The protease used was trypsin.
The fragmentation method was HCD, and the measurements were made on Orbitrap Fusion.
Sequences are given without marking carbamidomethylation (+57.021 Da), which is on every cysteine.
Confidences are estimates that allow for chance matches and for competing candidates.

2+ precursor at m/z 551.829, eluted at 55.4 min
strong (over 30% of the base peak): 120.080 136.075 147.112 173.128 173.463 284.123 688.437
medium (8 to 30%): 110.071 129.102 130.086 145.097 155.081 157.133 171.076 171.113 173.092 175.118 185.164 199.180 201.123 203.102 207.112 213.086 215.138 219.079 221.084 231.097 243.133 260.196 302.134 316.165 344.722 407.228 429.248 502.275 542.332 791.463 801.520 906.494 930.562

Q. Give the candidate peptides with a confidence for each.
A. ATELPAFIIK
How sure: high, 99%
Runners-up: none in contention

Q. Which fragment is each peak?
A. 147.112 is y1 +K, 260.196 is y2 +I, 688.437 is y6, 344.722 is y6^2, 801.520 is y7 +L, 930.562 is y8 +E, 173.092 is b2 +AT, 302.134 is b3 +E, 129.102 is y1-H2O, 130.086 is y1-NH3, 155.081 is b2-H2O, 284.123 is b3-H2O, 145.097 is a2, 203.102 is int(TE-CO), 213.086 is int(TE-H2O), 215.138 is int(EL-CO), 231.097 is int(TE), 243.133 is int(EL), 316.165 is int(PAF), 429.248 is int(LPAF), 542.332 is int(PAFII), 120.080 is imm F